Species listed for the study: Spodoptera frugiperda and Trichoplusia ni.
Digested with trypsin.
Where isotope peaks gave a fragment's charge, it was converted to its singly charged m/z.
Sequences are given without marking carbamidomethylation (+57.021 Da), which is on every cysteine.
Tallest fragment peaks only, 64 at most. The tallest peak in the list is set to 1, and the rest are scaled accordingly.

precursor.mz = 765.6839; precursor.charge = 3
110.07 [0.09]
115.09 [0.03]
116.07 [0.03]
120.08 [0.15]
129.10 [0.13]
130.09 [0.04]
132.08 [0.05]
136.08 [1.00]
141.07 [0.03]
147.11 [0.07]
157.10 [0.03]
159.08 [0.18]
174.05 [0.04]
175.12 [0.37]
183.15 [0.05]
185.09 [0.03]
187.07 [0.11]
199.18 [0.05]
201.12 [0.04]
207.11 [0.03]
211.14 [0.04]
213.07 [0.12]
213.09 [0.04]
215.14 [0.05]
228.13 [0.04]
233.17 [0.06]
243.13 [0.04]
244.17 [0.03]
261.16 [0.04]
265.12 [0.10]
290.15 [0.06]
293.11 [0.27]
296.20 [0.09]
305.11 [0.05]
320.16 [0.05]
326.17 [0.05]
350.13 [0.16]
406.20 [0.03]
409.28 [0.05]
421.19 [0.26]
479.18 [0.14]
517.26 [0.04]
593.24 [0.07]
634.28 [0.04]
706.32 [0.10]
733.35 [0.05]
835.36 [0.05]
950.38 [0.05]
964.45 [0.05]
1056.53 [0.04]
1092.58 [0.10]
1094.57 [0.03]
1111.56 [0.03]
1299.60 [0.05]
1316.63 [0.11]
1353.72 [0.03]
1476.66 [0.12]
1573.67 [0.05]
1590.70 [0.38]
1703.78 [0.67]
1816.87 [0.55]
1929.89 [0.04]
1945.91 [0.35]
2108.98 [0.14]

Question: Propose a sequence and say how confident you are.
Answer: DAYEILNCPLRDELGDMDR
Estimated confidence: near certain, 99%

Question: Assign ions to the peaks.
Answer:
imm(Y) 136.08
y14 1703.78
y15 1816.87
y13 1590.70
y1 175.12
y16 1945.91
internal YE 293.11
y3 421.19
a2 159.08
b3 350.13
b4 479.18
y17 2108.98
y12 1476.66
y11 1316.63
b2 187.07
internal YE-CO 265.12
y6 706.32
y5 593.24
y2 290.15
y7 835.36
y11-NH3 1299.60
y13-NH3 1573.67
internal EI-CO 215.14
internal PL-CO 183.15
y8 950.38
y16-H2O++ 964.45
internal LN 228.13
internal PL 211.14
internal EI 243.13
internal YEI 406.20

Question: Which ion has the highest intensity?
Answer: m/z 136.08 is identified as imm(Y), representing the immonium ion of tyrosine.

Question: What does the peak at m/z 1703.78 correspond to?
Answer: The peak at m/z 1703.78 comes from y14, that is, the last 14 residues (LNCPLRDELGDMDR), charge 1+.